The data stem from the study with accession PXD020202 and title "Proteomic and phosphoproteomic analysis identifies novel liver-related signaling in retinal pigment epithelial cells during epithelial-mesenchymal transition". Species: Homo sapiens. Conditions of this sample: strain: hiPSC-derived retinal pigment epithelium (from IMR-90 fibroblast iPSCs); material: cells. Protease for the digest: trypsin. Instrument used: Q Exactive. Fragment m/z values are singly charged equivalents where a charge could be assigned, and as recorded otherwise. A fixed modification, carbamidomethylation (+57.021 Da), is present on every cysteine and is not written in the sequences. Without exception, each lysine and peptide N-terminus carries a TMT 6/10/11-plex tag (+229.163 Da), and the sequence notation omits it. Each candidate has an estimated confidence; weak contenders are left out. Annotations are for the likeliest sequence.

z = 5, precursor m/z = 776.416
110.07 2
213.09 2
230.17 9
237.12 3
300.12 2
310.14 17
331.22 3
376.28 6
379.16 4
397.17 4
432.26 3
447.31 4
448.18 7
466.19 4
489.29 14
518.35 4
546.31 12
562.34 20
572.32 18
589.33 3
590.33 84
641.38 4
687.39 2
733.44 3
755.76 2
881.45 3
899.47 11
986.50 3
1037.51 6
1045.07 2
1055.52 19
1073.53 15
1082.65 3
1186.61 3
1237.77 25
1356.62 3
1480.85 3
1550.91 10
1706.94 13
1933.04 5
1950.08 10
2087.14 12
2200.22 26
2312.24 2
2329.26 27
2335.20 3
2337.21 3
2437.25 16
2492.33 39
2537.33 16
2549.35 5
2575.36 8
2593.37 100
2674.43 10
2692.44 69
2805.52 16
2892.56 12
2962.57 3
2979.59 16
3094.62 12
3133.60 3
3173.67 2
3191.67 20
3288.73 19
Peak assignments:
* 110.07 = H immonium
* 213.09 = int. PD
* 230.17 = whole tag
* 300.12 = int. PDS
* 310.14 = int. PPD
* 331.22 = b1
* 376.28 = y1
* 397.17 = int. PPDS
* 432.26 = b2
* 447.31 = y2
* 489.29 = b3
* 518.35 = y3
* 562.34 = a4
* 572.32 = b4-18
* 590.33 = b4
* 687.39 = b5
* 733.44 = y5
* 881.45 = b7-18
* 899.47 = b7
* 986.50 = b8
* 1055.52 = b9-18
* 1073.53 = b9
* 1186.61 = b10
* 1237.77 = y7
* 1480.85 = y9
* 1706.94 = y11
* 1933.04 = y13-17
* 1950.08 = y13
* 2087.14 = y14
* 2200.22 = y15
* 2312.24 = y16-17
* 2329.26 = y16
* 2492.33 = y17
* 2575.36 = y18-18
* 2593.37 = y18
* 2674.43 = y19-18
* 2692.44 = y19
* 2805.52 = y20
* 2892.56 = y21
* 2962.57 = y22-17
* 2979.59 = y22
* 3094.62 = y23
* 3173.67 = y24-18
* 3191.67 = y24
* 3288.73 = y25
Call: TTGTPPDSSLVTYELHSRPEQDKFSQAAK
Certainty: 99%
Molecular formula: C162[13C]12H276N41[15N]3O55 | Calculated monoisotopic mass: 3877.0466 Da | Share of listed intensity explained: 87% | Bonds covered: 23 of 28 | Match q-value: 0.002 | Source protein: Dynactin subunit 2 (DCTN2, Q13561) | Measured neutral mass: 3877.044 Da | Stretches of unproven order: S17-R18, P19-E20, Q21-D22, K23-F24, S25-Q26